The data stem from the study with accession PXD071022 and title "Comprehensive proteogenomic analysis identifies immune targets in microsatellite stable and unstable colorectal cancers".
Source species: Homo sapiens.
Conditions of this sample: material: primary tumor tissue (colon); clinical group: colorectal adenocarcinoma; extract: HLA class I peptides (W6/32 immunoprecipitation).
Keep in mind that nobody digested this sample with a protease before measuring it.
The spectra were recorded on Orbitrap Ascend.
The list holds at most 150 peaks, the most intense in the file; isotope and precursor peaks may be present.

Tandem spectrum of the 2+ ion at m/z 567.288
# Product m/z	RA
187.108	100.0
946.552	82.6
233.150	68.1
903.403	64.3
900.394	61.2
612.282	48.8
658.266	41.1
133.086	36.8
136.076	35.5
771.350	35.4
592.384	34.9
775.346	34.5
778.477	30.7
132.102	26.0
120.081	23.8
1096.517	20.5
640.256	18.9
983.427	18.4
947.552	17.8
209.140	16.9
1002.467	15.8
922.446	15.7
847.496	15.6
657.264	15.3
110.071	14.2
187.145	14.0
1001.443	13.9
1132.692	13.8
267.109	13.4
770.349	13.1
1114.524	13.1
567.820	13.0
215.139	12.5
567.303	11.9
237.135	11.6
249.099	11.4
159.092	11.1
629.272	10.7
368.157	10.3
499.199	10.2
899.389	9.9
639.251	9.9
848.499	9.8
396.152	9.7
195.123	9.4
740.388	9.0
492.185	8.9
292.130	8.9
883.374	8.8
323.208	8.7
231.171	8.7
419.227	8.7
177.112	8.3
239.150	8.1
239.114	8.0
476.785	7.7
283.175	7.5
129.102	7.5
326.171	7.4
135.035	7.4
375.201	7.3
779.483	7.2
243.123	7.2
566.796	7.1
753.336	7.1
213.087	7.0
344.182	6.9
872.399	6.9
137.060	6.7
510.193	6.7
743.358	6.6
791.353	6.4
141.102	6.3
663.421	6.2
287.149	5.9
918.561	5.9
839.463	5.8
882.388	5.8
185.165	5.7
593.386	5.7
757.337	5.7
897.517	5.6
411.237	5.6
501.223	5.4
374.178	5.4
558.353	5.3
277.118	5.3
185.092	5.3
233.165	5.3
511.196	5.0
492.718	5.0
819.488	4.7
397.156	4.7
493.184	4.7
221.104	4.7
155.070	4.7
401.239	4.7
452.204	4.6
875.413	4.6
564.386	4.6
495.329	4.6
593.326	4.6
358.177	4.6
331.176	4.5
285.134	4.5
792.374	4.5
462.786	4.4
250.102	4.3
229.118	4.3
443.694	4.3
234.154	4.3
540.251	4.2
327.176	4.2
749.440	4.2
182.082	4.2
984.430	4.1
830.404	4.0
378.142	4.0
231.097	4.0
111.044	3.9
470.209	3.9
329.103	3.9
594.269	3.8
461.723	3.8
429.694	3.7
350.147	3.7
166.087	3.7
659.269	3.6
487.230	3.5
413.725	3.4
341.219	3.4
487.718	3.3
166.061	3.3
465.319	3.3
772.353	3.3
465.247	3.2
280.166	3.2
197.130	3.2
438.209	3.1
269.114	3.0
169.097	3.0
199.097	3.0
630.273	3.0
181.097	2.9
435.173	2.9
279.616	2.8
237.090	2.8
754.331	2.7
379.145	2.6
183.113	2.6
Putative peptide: THEMLYQVI
Reliability: very strong
Could also be: -
Chemical formula: C51H80N12O15S | Theoretical neutral mass: 1132.5587 Da | Share of listed intensity explained: 19% | Cleavages seen: 7 of 8 | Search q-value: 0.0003 | Source protein: ER degradation-enhancing alpha-mannosidase-like protein 3 (EDEM3, Q9BZQ6) | Neutral mass: 1132.561 Da
Ion assignments: 110.071 [imm H]; 132.102 [y1]; 136.076 [imm Y]; 221.104 [b2-H2O]; 231.171 [y2]; 239.114 [b2]; 341.219 [y3-H2O]; 350.147 [b3-H2O]; 368.157 [b3]; 374.178 [int EML]; 443.694 [b7-NH3^2+]; 452.204 [b7^2+]; 499.199 [b4]; 594.269 [b5-H2O]; 612.282 [b5]; 757.337 [b6-H2O]; 775.346 [b6]; 875.413 [a7]; 903.403 [b7]; 1002.467 [b8]
Probable co-eluting peptide: EHENFLETI (2+, m/z 566.27): 233.150 [y2]; 267.109 [b2]; 396.152 [b3]; 510.193 [b4]; 657.264 [b5]; 770.349 [b6]; 899.389 [b7]